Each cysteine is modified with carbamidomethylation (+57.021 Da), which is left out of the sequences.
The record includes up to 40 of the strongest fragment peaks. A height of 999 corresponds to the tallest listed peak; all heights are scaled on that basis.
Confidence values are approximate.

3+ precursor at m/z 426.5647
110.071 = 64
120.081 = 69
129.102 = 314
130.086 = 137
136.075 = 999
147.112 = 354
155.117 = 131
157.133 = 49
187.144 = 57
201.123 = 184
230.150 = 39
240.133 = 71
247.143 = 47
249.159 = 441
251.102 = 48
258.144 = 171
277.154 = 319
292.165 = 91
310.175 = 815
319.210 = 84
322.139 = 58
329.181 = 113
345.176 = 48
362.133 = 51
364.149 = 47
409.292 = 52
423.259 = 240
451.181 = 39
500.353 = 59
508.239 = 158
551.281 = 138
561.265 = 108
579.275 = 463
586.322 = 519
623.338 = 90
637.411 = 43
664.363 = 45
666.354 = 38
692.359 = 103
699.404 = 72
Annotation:
147.112 y1 +K
310.175 y2 +Y
423.259 y3 +I
586.322 y4 +Y
699.404 y5 +I
258.144 b2 +KE
345.176 b3 +S
508.239 b4 +Y
579.275 b5 +A
692.359 b6 +I
129.102 y1-H2O
130.086 y1-NH3
292.165 y2-H2O
240.133 b2-H2O
561.265 b5-H2O
230.150 a2
551.281 a5
664.363 a6
249.159 internal IY-CO
251.102 internal SY
277.154 internal IY
322.139 internal SYA
451.181 internal ESYA
136.075 imm Y
Leading candidate: KESYAIYIYK
Probability correct: 0.99
Elemental formula: C62H92N12O17
Matched intensity: 83%
Precursor neutral mass: 1276.672 Da
Residues the ladder does not order: K1-E2

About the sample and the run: Derived from Actinia fragacea. Sample conditions: material: nematocysts; extract: SDT buffer protein extract, trypsin digest. Cleaved with trypsin. Spectrometer: Q Exactive HF.